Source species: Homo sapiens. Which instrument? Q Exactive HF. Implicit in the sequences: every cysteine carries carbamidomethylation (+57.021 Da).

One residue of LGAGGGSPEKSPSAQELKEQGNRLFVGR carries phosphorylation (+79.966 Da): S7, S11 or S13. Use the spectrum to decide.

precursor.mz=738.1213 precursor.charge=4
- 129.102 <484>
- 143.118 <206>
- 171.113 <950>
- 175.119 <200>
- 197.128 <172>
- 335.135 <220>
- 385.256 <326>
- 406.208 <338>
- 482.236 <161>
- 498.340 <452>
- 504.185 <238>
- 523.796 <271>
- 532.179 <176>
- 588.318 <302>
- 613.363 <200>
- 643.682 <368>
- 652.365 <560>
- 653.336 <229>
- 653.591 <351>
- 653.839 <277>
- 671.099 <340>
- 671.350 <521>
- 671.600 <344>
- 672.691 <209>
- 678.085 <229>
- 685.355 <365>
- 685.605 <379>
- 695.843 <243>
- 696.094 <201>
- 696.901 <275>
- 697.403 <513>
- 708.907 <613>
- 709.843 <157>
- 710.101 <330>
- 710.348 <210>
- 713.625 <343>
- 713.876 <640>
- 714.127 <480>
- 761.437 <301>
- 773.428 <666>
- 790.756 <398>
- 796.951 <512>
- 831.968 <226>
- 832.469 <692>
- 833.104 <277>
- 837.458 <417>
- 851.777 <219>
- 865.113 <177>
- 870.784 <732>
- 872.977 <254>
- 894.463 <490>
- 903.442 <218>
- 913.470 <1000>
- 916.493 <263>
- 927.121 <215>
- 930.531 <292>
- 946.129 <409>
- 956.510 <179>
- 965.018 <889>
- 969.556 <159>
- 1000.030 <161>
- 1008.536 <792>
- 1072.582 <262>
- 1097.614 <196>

y21(3+) at 790.756, y18(2+) at 1008.536 and y19(2+) at 1072.582 will fit S7 but will not fit S11. A modification at S7 accounts for y21(3+) at 790.756, y17(2+) at 965.018 and y18(2+) at 1008.536, whereas one at S13 does not. With the modification at S7, the peptide reads LGAGGGS[Phospho]PEKSPSAQELKEQGNRLFVGR.

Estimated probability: 0.98
Peak assignments:
ion	m/z
y1	175.119
y9(2+)	523.796
y10(2+)	588.318
y11(2+)	652.365
y12(2+)	708.907
y13(2+)	773.428
y14(2+)	837.458
y15(2+)	872.977
y16(2+)	916.493
y17(2+)	965.018
y17(3+)	643.682
y18(2+)	1008.536
y18(3+)	672.691
y19(2+)	1072.582
y21(3+)	790.756
y25(3+)	903.442
y26(3+)	927.121
y27(3+)	946.129
y27(4+)	709.843
b2	171.113
y17-NH3(2+)	956.510
y18-NH3(2+)	1000.030
b7-H3PO4	482.236
a2	143.118
parent-H3PO4(4+)	713.625
y27(4+) 13C	710.101
y27(4+) 13C2	710.348
parent-H3PO4(4+) 13C	713.876
parent-H3PO4(4+) 13C2	714.127